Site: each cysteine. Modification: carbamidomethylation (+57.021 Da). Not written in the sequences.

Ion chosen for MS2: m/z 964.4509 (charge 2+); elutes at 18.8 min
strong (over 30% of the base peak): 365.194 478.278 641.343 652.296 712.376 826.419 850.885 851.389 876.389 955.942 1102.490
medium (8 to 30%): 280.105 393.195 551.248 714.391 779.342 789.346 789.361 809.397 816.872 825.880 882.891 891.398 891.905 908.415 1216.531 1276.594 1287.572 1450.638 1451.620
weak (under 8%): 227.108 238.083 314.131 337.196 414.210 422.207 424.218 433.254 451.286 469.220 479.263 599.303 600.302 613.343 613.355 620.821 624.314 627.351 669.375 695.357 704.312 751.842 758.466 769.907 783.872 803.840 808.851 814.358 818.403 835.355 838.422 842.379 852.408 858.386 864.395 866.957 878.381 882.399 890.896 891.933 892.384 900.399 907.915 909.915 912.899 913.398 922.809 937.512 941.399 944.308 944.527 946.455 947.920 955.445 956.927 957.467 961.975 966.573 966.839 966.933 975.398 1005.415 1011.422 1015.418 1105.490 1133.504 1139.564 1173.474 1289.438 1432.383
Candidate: INHLYANPESHTEGAM(+15.99)K
Reliability: 95%
Not ruled out: none
Modified residues: oxidation on M16
Formula: C82H126N24O28S
Calculated monoisotopic mass: 1926.8894 Da
Mass error: -1.1 ppm
Intensity explained: 68%
Backbone bonds with an ion: 14 of 16
Order not shown by the fragments: G14-M16
Peak identities:
m/z 337.20: a3
m/z 365.19: b3
m/z 422.21: y4
m/z 478.28: b4
m/z 551.25: y5
m/z 613.34: a5
m/z 624.31: b5-17
m/z 641.34: b5
m/z 652.30: y6
m/z 695.36: b6-17
m/z 712.38: b6
m/z 789.36: y7
m/z 809.40: b7-17
m/z 826.42: b7
m/z 842.38: y15-17(2+)
m/z 850.89: y15(2+)
m/z 851.39: y15(2+) isotope
m/z 858.39: y8-18
m/z 876.39: y8
m/z 882.40: b16-18(2+)
m/z 882.89: b16-17(2+)
m/z 891.40: b16(2+)
m/z 891.91: b16(2+) isotope
m/z 907.92: y16(2+)
m/z 908.42: y16(2+) isotope
m/z 955.45: p-18(2+)
m/z 955.94: p-17(2+)
m/z 1005.42: y9
m/z 1102.49: y10
m/z 1139.56: b10
m/z 1216.53: y11
m/z 1276.59: b11
m/z 1287.57: y12
m/z 1450.64: y13

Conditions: Source organism: Adineta vaga. Digested with trypsin. Instrument for these spectra: timsTOF Pro.